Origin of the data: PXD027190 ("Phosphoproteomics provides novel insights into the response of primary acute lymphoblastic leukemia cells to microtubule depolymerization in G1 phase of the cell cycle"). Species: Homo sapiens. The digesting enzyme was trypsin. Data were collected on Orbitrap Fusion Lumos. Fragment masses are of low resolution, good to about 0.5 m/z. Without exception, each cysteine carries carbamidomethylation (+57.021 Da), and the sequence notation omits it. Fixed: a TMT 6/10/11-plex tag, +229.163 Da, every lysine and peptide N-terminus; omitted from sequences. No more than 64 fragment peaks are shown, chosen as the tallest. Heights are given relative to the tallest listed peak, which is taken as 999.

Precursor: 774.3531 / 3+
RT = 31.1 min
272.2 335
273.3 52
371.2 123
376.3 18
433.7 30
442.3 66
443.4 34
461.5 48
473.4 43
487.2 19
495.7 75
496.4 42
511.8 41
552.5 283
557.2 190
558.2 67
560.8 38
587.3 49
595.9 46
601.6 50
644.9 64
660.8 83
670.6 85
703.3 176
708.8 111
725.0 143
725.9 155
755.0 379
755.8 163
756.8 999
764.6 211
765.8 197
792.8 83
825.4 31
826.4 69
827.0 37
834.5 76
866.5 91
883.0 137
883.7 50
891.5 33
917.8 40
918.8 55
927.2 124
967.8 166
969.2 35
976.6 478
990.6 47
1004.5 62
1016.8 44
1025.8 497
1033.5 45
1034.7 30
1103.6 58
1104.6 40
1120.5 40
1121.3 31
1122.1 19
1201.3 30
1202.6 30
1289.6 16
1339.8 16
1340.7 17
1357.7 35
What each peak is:
272.2,y2
371.2,y3
442.3,y4
557.2,y5
670.6,y6
866.5,y8
1033.5,y9
1120.5,y10
560.8,y10^2
660.8,y12^2
725.0,y13^2
825.4,y15^2
644.9,b10^2
826.4,b13^2
883.0,b14^2
1025.8,b17^2
511.8,y10-H3PO4^2
990.6,b8-H3PO4
595.9,b10-H3PO4^2
1357.7,b11-H3PO4
891.5,b15-H3PO4^2
927.2,b16-H3PO4^2
552.5,b9-H3PO4^2 or y10-NH3^2
558.2,y5 13C
Assignment: AGM[+15.9949]S[+79.9663]SNQSISS[+79.9663]PVLDAVPR
Assignment confidence: tentative
Next best: AGM[+15.9949]SS[+79.9663]NQSISS[+79.9663]PVLDAVPR, doubtful; AGM[+15.9949]SSNQS[+79.9663]ISS[+79.9663]PVLDAVPR, doubtful
From protein: Serine/arginine repetitive matrix protein 2 (SRRM2, Q9UQ35)
Location: 1394-1412
Taxon: Homo sapiens
Observed mass: 2320.037 Da